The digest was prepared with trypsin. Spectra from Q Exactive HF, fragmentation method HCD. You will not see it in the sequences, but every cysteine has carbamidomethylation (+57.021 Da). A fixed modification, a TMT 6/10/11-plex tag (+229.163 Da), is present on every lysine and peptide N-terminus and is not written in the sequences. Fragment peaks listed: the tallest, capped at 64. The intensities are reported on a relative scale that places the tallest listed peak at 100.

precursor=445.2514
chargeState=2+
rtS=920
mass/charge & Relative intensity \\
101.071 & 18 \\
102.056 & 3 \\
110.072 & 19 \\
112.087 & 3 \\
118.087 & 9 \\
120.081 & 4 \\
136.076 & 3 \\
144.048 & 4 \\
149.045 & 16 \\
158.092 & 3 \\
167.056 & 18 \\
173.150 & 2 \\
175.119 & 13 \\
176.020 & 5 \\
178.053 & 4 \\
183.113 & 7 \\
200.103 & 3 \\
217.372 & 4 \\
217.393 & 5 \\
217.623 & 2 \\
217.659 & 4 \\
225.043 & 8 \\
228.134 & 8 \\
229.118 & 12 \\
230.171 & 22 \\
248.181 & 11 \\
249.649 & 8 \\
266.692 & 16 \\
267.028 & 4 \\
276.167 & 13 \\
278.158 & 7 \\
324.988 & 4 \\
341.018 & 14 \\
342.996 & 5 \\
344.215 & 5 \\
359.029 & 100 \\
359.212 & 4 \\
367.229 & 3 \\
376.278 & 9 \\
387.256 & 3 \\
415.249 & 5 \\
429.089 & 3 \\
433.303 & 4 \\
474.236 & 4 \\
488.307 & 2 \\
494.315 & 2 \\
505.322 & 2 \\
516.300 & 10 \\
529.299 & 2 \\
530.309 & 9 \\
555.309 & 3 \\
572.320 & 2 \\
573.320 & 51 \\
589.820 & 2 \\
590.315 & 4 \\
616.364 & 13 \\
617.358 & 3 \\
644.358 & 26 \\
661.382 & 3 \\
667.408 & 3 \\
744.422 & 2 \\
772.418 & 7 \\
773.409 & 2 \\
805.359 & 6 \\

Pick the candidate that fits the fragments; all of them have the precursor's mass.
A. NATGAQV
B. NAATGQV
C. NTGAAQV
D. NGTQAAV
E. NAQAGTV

NATGAQV, option A. Totals of matched b and y ions: 7 for A, 5 for B, 5 for C, 3 for D and 4 for E.

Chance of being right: 0.98
Peak annotations:
m/z 101.071: immonium Q
m/z 118.087: y1
m/z 228.134: y2-H2O
m/z 229.118: y2-NH3
m/z 230.171: whole tag
m/z 344.215: b1
m/z 387.256: a2
m/z 415.249: b2
m/z 488.307: a3
m/z 516.300: b3
m/z 555.309: b4-H2O
m/z 573.320: b4
m/z 616.364: a5
m/z 644.358: b5
m/z 744.422: a6
m/z 772.418: b6